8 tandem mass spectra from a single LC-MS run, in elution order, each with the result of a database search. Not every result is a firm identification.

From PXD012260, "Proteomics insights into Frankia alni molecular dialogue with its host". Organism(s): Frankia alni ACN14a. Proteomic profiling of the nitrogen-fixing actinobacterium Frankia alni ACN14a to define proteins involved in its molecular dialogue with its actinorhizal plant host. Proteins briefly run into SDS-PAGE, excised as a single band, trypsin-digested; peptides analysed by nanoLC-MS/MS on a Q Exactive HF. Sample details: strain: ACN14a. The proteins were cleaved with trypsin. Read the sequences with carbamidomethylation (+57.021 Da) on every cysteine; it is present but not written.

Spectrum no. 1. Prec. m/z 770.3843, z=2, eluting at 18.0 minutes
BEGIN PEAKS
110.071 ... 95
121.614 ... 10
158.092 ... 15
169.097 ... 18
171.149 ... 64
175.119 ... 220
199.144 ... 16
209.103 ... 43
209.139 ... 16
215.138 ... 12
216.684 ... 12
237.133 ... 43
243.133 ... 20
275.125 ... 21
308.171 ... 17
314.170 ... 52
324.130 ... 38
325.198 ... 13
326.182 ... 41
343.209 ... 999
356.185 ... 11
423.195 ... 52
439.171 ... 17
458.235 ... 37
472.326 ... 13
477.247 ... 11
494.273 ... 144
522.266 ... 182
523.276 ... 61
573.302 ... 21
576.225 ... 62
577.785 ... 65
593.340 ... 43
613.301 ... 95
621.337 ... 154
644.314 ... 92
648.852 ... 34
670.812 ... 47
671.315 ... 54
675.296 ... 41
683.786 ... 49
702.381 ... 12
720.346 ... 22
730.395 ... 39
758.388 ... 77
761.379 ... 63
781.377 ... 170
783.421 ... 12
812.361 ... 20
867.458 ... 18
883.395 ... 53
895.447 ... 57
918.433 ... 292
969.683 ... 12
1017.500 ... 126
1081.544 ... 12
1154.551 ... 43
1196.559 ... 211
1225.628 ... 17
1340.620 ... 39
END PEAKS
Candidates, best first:
#1 VVDAHVHHWDPAR selected as M+1 - almost certain
Formula: C69H99N23O18
Protein match: Amidohydrolase-related domain-containing protein (FRAAL5340, Q0REX9)
Position in protein: 7-19
Residues the ladder does not order: P11-A12
Peak annotations: immonium H = 110.071 | y1-NH3+ = 158.092 | internal PA = 169.097 | a2+ = 171.149 | y1+ = 175.119 | b2+ = 199.144 | internal AH = 209.103 | internal HV-CO = 209.139 | internal HV = 237.133 | internal HH = 275.125 | internal AHV = 308.171 | b3+ = 314.170 | internal DAH = 324.130 | y3-H2O+ = 325.198 | y3-NH3+ = 326.182 | y3+ = 343.209 | internal VDAH = 423.195 | internal HWD = 439.171 | y4+ = 458.235 | a5+ = 494.273 | b5+ = 522.266 | y9++ = 577.785 | a6+ = 593.340 | y10++ = 613.301 | b6+ = 621.337 | y5+ = 644.314 | y11++ = 670.812 | y11++ M+1 = 671.315 | y12++ = 720.346 | a7+ = 730.395 | b7+ = 758.388 | precursor-NH3++ = 761.379 | y6+ = 781.377 | a8+ = 867.458 | b8+ = 895.447 | y7+ = 918.433 | y8+ = 1017.500 | y9+ = 1154.551 | b10+ = 1196.559 | y11+ = 1340.620

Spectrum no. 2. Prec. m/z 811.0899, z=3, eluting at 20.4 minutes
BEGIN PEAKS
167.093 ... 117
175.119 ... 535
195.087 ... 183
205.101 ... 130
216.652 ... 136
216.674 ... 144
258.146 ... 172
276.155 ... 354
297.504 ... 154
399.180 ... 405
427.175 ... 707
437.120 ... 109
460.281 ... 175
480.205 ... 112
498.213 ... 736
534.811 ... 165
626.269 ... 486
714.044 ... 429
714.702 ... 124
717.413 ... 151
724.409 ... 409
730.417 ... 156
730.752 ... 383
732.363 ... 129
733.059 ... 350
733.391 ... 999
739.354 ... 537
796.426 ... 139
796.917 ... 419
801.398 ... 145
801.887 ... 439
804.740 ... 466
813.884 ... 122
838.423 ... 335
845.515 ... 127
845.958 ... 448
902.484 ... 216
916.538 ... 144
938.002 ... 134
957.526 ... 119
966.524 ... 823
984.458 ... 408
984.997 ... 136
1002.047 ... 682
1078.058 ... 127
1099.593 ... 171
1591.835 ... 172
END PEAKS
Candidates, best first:
#1 TMGHAGAIVSGSSGTAQAKKEALEK selected as M+2 - highly likely
Formula: C101H173N31O36S
Protein match: Succinate--CoA ligase [ADP-forming] subunit alpha (sucD, Q0RRJ9)
Position in protein: 243-267
Residues the ladder does not order: T1-M2, G3-H4, S10-Q17, K20-E21, A22-L23, E24-K25
Peak annotations: internal GH-CO = 167.093 | internal GH = 195.087 | a2+ = 205.101 | y2-H2O+ = 258.146 | y2+ = 276.155 | a4+ = 399.180 | b4+ = 427.175 | y4+ = 460.281 | b5-H2O+ = 480.205 | b5+ = 498.213 | b7+ = 626.269 | y6+ = 717.413 | y23+++ = 733.059 | y23+++ M+1 = 733.391 | b8+ = 739.354 | y16++ = 796.426 | precursor-NH3+++ = 804.740 | b9+ = 838.423 | y7+ = 845.515 | y17++ = 845.958 | y18++ = 902.484 | y8+ = 916.538 | y19++ = 938.002 | y20-H2O++ = 957.526 | y20++ = 966.524 | y21++ = 1002.047 | y16+ = 1591.835

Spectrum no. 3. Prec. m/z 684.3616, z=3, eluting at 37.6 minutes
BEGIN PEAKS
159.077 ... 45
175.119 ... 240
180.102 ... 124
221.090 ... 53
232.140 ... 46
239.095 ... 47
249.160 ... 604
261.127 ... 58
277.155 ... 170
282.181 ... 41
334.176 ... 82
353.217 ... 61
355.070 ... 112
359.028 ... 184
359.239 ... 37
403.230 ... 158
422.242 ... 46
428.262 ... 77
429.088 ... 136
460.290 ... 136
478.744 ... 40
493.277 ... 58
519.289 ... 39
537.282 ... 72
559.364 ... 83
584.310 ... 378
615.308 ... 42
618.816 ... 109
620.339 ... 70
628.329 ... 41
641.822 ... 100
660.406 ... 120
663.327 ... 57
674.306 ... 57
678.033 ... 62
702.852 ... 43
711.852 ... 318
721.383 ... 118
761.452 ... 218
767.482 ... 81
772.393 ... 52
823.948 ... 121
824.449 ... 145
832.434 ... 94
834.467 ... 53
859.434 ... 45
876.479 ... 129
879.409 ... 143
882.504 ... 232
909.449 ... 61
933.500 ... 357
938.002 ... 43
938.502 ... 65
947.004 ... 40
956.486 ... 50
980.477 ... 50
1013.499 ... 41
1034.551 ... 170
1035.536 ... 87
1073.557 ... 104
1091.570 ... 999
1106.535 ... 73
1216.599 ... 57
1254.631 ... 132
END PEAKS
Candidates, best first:
#1 IATGRDFAPTGELTTSGVTR selected as M+1 - highly likely
Formula: C87H144N26O31
Protein match: DNA topoisomerase 1 (topA, Q0RBI4)
Position in protein: 294-313
Residues the ladder does not order: I1-A8, P9-E12, S16-T19
Peak annotations: y1+ = 175.119 | y5+ = 519.289 | y6+ = 620.339 | y7+ = 721.383 | b8+ = 832.434 | y8+ = 834.467 | b10-NH3+ = 1013.499 | b12+ = 1216.599

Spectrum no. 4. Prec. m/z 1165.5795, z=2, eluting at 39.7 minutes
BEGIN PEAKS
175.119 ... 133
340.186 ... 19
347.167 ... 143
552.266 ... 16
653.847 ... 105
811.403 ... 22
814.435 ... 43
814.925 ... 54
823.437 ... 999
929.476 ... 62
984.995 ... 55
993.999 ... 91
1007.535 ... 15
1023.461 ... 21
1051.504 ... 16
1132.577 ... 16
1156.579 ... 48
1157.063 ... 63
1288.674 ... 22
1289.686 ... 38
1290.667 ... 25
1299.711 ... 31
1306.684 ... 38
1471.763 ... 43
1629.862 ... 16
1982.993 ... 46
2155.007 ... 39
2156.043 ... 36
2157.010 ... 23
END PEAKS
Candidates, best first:
#1 LNDEPDPIEPGQPVPLRDGDR selected as M+1 - highly likely
Formula: C99H157N29O36
Protein match: FHA domain-containing protein (FRAAL6520, Q0RBP1)
Position in protein: 480-500
Residues the ladder does not order: L1-N2, P5-D6, P7-E9, P10-D18, G19-D20
Peak annotations: y1+ = 175.119 | internal PIE = 340.186 | y3+ = 347.167 | internal PDPIE = 552.266 | y12++ = 653.847 | y7-NH3+ = 811.403 | y15-H2O++ = 814.435 | y15-NH3++ = 814.925 | y15++ = 823.437 | y17++ = 929.476 | y18-H2O++ = 984.995 | y18++ = 993.999 | y9-NH3+ = 1007.535 | b9+ = 1023.461 | y19++ = 1051.504 | y12-H2O+ = 1288.674 | y12-H2O+ M+1 = 1289.686 | y12+ = 1306.684 | b18+ = 1982.993

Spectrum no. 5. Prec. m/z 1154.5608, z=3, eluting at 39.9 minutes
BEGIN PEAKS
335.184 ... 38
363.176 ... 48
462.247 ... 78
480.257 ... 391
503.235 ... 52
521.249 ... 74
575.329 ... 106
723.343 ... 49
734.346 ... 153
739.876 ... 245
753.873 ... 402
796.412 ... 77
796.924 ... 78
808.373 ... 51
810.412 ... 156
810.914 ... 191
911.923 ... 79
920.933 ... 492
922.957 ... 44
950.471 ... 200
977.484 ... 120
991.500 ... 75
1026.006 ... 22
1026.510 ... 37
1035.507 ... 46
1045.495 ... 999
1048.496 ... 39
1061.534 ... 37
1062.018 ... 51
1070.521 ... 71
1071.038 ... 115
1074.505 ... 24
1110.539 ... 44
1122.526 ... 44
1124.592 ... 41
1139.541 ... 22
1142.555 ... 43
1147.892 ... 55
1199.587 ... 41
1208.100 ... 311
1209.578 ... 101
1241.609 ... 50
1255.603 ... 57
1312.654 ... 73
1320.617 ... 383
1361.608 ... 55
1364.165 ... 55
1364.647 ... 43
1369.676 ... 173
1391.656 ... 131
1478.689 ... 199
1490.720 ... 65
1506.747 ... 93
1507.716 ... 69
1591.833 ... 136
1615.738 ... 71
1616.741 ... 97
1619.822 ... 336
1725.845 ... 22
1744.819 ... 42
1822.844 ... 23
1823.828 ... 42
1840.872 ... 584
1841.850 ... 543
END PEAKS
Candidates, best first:
#1 YRGEVEPVDPVAGHIPGAHSAPTGDNLGADGTFR selected as M+2 - highly likely
Formula: C150H227N45O50
Protein match: 3-mercaptopyruvate sulfurtransferase (sseA, Q0REW6)
Position in protein: 178-211
Residues the ladder does not order: Y1-E6, P7-D9, P16-A18, P22-T23, G24-D25, N26-L27, G28-D30, G31-R34
Peak annotations: internal PGAH = 363.176 | y4-H2O+ = 462.247 | y4+ = 480.257 | internal PGAHSA = 521.249 | internal PVAGHI = 575.329 | y7+ = 723.343 | b6+ = 734.346 | b14++ = 753.873 | y16++ = 808.373 | b15++ = 810.412 | b15++ M+1 = 810.914 | y19-H2O++ = 911.923 | y19++ = 920.933 | b18++ = 922.957 | y9+ = 950.471 | y20++ = 977.484 | b19++ = 991.500 | b20-H2O++ = 1026.006 | b20-NH3++ = 1026.510 | b9+ = 1045.495 | b21-H2O++ = 1061.534 | b21-NH3++ = 1062.018 | b21++ = 1070.521 | y22++ = 1074.505 | b22-NH3++ = 1110.539 | y11+ = 1122.526 | b10+ = 1142.555 | precursor-H2O+++ = 1147.892 | y25-NH3++ = 1199.587 | y25++ = 1208.100 | b11+ = 1241.609 | b25++ = 1255.603 | b12+ = 1312.654 | y13+ = 1320.617 | b13+ = 1369.676 | y14+ = 1391.656 | y15+ = 1478.689 | b30++ = 1490.720 | b14+ = 1506.747 | a15+ = 1591.833 | y16+ = 1615.738 | y16+ M+1 = 1616.741 | b15+ = 1619.822 | y19-H2O+ = 1822.844 | y19-NH3+ = 1823.828 | y19+ = 1840.872

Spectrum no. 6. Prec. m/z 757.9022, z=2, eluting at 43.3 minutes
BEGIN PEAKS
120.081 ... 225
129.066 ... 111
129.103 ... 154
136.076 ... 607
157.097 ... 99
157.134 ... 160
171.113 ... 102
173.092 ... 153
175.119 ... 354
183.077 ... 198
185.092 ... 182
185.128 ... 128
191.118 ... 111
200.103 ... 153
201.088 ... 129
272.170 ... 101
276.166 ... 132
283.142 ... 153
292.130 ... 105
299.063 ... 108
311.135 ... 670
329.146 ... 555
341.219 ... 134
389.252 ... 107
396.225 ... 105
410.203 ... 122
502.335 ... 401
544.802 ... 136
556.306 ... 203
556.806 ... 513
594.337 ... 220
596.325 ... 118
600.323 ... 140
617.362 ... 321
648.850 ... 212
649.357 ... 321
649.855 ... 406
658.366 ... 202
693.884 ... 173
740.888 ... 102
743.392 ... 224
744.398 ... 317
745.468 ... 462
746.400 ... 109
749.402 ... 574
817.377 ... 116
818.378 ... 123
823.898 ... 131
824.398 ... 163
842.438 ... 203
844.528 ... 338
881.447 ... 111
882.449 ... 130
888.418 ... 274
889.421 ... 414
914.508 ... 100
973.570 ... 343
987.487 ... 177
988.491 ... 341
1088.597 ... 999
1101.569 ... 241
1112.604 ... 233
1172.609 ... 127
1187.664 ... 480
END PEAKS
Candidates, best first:
#1 ALGTALVANGDLEGGR selected as M+1 - about even
#2 WNRQRGGEAATLR - less likely
Peak annotations, assuming the first: a2+ = 157.134 | y1+ = 175.119 | b2+ = 185.128 | b5-H2O+ = 396.225 | y8+ = 817.377 | y8+ M+1 = 818.378 | y9+ = 888.418 | y9+ M+1 = 889.421 | y10+ = 987.487 | y10+ M+1 = 988.491

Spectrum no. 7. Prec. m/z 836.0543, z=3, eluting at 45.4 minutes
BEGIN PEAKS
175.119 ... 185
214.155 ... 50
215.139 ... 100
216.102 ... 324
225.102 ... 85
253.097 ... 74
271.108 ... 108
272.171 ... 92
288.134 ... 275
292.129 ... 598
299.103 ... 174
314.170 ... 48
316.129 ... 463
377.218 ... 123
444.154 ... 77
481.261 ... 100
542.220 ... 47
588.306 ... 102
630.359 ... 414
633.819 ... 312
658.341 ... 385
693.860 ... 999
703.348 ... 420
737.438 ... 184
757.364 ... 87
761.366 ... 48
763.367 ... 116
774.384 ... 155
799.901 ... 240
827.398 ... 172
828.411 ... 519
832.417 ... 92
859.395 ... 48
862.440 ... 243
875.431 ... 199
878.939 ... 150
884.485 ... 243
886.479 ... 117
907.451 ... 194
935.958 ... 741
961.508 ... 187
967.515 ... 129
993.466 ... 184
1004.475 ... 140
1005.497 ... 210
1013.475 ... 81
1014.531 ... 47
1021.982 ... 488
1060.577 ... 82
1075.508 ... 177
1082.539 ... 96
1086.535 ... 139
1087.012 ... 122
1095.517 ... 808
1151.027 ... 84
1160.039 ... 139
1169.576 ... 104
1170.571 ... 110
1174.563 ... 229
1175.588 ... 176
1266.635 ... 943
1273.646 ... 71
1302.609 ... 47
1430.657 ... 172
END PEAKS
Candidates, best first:
#1 WEFGDGGTGPDAPGRPYDSAISPR selected as M+1 - almost certain
Formula: C110H157N31O37
Protein match: PKD domain-containing protein (FRAAL5177, Q0RFC9)
Position in protein: 204-227
Residues the ladder does not order: P10-D11, P13-R15, P16-D18, S19-S22
Peak annotations: y1+ = 175.119 | y2+ = 272.171 | a2+ = 288.134 | b2+ = 316.129 | y6+ = 630.359 | y12++ = 658.341 | y13++ = 693.860 | y15++ = 799.901 | y16++ = 828.411 | y17++ = 878.939 | y18++ = 907.451 | y19++ = 935.958 | y20++ = 993.466 | y9+ = 1005.497 | y21-NH3++ = 1013.475 | y21++ = 1021.982 | y22-NH3++ = 1087.012 | y22++ = 1095.517 | y23-H2O++ = 1151.027 | y23++ = 1160.039

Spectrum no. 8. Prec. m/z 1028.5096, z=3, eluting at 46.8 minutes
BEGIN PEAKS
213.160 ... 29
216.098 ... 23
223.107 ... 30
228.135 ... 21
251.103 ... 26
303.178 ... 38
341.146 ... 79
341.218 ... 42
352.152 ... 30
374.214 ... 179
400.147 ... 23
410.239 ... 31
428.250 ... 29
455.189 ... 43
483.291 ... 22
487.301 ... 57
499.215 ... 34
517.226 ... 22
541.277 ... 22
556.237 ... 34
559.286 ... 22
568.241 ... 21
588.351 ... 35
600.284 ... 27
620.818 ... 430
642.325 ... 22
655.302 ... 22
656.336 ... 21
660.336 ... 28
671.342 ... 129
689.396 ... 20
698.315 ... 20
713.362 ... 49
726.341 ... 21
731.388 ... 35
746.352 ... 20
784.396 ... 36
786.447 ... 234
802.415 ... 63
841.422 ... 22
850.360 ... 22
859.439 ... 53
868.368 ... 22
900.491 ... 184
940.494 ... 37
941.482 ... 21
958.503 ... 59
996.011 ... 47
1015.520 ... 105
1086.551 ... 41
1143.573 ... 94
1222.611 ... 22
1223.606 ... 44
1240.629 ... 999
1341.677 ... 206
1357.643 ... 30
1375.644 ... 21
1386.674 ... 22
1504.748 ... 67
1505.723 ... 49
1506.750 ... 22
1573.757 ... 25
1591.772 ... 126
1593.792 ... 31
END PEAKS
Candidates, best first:
#1 LVQSM[+15.9949]TAAGVSDGGTVSYTPGADNPTTIAQR selected as M+2 - about even
#2 LVQSMTAAGVSDGGTVSYTP[+15.9949]GADNPTTIAQR selected as M+2 - less likely
Protein match: Leucine-binding protein domain-containing protein (FRAAL3800, Q0RJ69)
Position in protein: 196-226
Peak annotations, assuming the first: b2+ = 213.160 | internal QS = 216.098 | internal SY-CO = 223.107 | internal VQ = 228.135 | internal SY = 251.103 | y2+ = 303.178 | internal PGAD = 341.146 | b3+ = 341.218 | internal SYT = 352.152 | y3+ = 374.214 | b4-H2O+ = 410.239 | b4+ = 428.250 | internal PGADN = 455.189 | y4+ = 487.301 | y5+ = 588.351 | y12++ = 620.818 | y13++ = 671.342 | y6+ = 689.396 | y7+ = 786.447 | y8+ = 900.491 | y9+ = 1015.520 | y10+ = 1086.551 | y11+ = 1143.573 | y12-H2O+ = 1222.611 | y12-NH3+ = 1223.606 | y12+ = 1240.629 | y13+ = 1341.677 | y14+ = 1504.748 | y15-H2O+ = 1573.757 | y15+ = 1591.772